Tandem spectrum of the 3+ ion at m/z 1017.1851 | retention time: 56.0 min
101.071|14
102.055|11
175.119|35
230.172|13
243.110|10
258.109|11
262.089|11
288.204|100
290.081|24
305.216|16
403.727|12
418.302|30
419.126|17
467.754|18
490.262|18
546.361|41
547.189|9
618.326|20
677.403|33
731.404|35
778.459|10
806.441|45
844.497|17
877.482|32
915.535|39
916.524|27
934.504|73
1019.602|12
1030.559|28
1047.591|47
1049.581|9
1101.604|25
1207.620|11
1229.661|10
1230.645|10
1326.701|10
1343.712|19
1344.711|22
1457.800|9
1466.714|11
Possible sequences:
#1 (tmtpro)-LQMEAGLC(cam)EEQLNQADALLQSDIR | 0.99
Modified residues: a TMTpro tag on the N-terminus and carbamidomethylation on C8 | Formula: C121[13C]7H214N34[15N]2O45S2 | Calculated mass: 3048.5181 Da | Protein: Plectin (Plec, Q9QXS1) | Species: Mus musculus | Observed mass: 3048.533 Da | Residues whose order the peaks leave open: E9-L12, S21-D22
Explained peaks:
- 175.12: y1
- 288.20: y2
- 490.26: y4
- 618.33: y5
- 731.40: y6
- 844.50: y7
- 915.54: y8
- 1030.56: y9
- 1101.60: y10
- 1229.66: y11
- 1343.71: y12
- 418.30: b1
- 546.36: b2
- 677.40: b3
- 806.44: b4
- 877.48: b5
- 934.50: b6
- 1047.59: b7
- 1207.62: b8
- 243.11: internal NQ
- 258.11: internal EQ
- 262.09: internal C(cam)E-CO
- 290.08: internal C(cam)E
- 419.13: internal C(cam)EE
- 547.19: internal C(cam)EEQ
- 101.07: imm. Q
- 102.06: imm. E
- 305.22: cleaved tag
- 1344.71: y12 13C

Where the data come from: The analysed material came from Mus musculus. Conditions of this sample: material: medial prefrontal cortex. The protein sample was treated with trypsin for digestion. What were the spectra measured on? Orbitrap Fusion Lumos.